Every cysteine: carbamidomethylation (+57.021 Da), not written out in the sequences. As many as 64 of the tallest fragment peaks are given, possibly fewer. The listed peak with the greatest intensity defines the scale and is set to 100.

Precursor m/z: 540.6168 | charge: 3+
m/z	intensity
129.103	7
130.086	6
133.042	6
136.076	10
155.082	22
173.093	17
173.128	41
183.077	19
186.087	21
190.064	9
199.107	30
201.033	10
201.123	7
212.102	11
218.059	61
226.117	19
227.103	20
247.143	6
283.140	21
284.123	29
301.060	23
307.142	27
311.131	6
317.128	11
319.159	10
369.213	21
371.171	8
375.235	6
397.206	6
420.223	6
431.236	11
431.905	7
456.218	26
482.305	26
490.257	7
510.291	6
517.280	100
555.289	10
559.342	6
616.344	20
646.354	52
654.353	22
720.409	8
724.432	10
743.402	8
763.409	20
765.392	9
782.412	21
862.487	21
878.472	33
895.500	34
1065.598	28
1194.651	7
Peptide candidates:
1. EAGAPEGILQVVHGDK: 0.99
Mods: none; Explained intensity: 37%; Cleavages seen: 9 of 15
Assignments:
129.103	7	y_1-H2O
130.086	6	y_1-NH3
133.042	6	?
136.076	10	?
155.082	22	?
173.093	17	a_2
173.128	41	?
183.077	19	b_2-H2O
186.087	21	?
190.064	9	?
199.107	30	?
201.033	10	?
201.123	7	?
212.102	11	?
218.059	61	?
226.117	19	internal GAP
227.103	20	?
247.143	6	?
283.140	21	?
284.123	29	internal PEG
301.060	23	?
307.142	27	?
311.131	6	b_4-H2O
317.128	11	?
319.159	10	y_3
369.213	21	?
371.171	8	?
375.235	6	?
397.206	6	internal PEGI
420.223	6	?
431.236	11	?
431.905	7	?
456.218	26	y_4
482.305	26	?
490.257	7	?
510.291	6	internal PEGIL
517.280	100	?
555.289	10	y_5
559.342	6	?
616.344	20	?
646.354	52	y_12 2+
654.353	22	y_6
720.409	8	?
724.432	10	?
743.402	8	?
763.409	20	?
765.392	9	y_7-NH3
782.412	21	y_7
862.487	21	?
878.472	33	y_8-NH3
895.500	34	y_8
1065.598	28	y_10
1194.651	7	y_11
Looks chimeric with: GCVFVPLCK, 2+, precursor 540.27. Ions: b_2 218.059, y_2 307.142, b_3 317.128, y_3 420.223, y_4 517.280, y_5 616.344, y_6 763.409, y_7 862.487

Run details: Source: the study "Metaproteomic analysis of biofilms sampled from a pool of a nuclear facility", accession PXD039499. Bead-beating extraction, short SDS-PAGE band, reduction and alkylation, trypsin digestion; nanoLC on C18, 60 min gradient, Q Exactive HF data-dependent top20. Recorded for this sample: organism: biofilm bacterial community (Sphingomonas, Caulobacter, Acidovorax); material: biofilm scraped from pool wall; setting: storage pool for radioactive materials in a nuclear facility. Digest: trypsin. Acquisition instrument: Q Exactive HF.